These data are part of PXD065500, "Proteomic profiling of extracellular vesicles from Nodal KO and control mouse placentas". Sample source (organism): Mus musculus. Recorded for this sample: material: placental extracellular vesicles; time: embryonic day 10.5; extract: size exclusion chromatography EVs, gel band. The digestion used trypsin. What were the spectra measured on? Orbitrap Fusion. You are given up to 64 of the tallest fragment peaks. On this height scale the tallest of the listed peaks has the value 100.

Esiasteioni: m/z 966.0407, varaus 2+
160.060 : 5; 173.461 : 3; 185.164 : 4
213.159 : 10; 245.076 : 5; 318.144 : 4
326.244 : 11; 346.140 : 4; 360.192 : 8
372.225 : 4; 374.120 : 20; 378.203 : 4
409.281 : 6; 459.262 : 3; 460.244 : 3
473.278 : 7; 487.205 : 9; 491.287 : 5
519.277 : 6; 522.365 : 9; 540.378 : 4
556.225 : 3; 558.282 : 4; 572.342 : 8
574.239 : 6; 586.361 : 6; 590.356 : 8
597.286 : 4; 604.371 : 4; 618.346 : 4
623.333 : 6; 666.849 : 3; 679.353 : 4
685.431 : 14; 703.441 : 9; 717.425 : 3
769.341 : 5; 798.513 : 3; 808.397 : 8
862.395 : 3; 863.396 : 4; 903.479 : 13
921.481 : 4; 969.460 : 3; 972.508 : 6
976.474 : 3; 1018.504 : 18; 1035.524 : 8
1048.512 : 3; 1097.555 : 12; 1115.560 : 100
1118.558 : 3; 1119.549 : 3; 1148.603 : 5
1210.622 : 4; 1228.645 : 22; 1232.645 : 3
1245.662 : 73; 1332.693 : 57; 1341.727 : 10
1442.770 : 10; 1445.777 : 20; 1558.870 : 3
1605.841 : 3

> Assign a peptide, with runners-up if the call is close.
LVLYTILPN(+0.98)GEVVGDTVK
Conf.: high

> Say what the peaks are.
m/z 185.164: a2
m/z 213.159: b2
m/z 326.244: b3
m/z 360.192: LYT-H2O internal
m/z 378.203: LYT internal
m/z 491.287: LYTI internal
m/z 519.277: y5
m/z 558.282: y11^2
m/z 572.342: b5-H2O
m/z 590.356: b5
m/z 597.286: PN(+0.98)GEVV internal
m/z 618.346: y6
m/z 685.431: b6-H2O
m/z 703.441: b6
m/z 798.513: b7-H2O
m/z 903.479: y9
m/z 1018.504: y10
m/z 1097.555: y11-H2O
m/z 1115.560: y11
m/z 1210.622: y12-H2O
m/z 1228.645: y12
m/z 1341.727: y13
m/z 1442.770: y14
m/z 1605.841: y15

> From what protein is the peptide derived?
Alpha-2-macroglobulin-P (A2m, Q6GQT1), residues 546 to 563.

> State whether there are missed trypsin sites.
Missed sites: 0.